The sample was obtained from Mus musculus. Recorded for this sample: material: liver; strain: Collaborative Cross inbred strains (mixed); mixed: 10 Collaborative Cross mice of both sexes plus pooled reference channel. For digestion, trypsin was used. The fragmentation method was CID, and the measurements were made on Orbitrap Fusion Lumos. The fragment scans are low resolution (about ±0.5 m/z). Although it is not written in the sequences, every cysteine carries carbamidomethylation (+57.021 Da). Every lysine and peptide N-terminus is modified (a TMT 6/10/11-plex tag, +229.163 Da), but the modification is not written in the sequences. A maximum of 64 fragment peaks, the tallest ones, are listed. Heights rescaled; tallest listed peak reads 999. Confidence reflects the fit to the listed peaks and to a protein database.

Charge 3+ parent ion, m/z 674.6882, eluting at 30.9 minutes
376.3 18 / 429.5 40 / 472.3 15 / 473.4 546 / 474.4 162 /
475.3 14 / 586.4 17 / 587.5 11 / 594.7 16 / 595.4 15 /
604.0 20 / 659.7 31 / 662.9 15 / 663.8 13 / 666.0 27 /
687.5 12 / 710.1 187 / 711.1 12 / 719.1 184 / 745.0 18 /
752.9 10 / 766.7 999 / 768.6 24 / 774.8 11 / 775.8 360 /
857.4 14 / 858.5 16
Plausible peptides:
#1 LGSDGAEESMETLPK (confidence 0.99)
Modified residues: only the fixed ones
Molecular formula: C80[13C]8H146N18[15N]2O31S
Calculated monoisotopic mass: 2021.0393 Da
Error: +1.7 ppm
Bond coverage: 4 of 14
Peak identities: 766.7 = b13-H2O++, 473.4 = y2, 775.8 = b13++, 710.1 = b12-H2O++, 719.1 = b12++, 474.4 = y2 13C, 768.6 = y12++, 604.0 = b10++